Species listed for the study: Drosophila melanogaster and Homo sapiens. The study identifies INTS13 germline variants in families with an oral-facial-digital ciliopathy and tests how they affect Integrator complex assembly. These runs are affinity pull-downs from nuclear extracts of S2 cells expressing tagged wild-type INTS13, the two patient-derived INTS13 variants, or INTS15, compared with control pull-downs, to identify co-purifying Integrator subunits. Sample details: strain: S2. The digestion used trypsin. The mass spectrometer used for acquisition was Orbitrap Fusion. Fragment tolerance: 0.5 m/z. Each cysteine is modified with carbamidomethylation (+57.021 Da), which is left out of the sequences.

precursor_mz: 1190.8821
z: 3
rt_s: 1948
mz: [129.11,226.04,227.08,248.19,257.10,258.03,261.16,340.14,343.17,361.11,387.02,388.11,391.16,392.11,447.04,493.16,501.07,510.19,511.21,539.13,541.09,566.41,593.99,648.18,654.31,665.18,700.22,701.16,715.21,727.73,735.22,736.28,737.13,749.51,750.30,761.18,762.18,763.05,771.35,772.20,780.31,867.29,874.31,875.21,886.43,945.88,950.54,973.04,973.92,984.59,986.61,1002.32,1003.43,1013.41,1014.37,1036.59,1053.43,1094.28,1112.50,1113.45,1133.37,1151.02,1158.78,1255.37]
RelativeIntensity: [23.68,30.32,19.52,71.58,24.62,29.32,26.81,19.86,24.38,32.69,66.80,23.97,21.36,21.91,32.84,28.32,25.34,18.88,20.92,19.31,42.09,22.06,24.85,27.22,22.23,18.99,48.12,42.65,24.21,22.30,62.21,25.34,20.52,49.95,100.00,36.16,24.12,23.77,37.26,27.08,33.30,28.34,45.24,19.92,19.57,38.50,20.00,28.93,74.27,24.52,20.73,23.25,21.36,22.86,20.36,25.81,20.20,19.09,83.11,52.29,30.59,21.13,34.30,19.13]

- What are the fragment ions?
  m/z 248.19: y2
m/z 361.11: y3
m/z 700.22: y6
m/z 771.35: y7
m/z 886.43: y8
m/z 1112.50: y10
m/z 973.04: y17²⁺
m/z 1094.28: y19²⁺
m/z 392.11: b3
m/z 648.18: b5
m/z 761.18: b6
m/z 874.31: b7
m/z 1002.32: b8
m/z 129.11: y1-H2O
m/z 343.17: y3-H2O
m/z 875.21: b7 isotope
m/z 1113.45: y10 isotope

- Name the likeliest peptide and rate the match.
    MEMQQLLQGPQVENPYGEPCEPEDAPELITK | 99%

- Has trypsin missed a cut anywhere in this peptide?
  Missed sites: 0.

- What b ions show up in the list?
  b3, b5, b6, b7 and b8.

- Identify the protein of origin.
  RE27227p (CstF64, Q86NL1, Drosophila melanogaster), residues 99 to 129.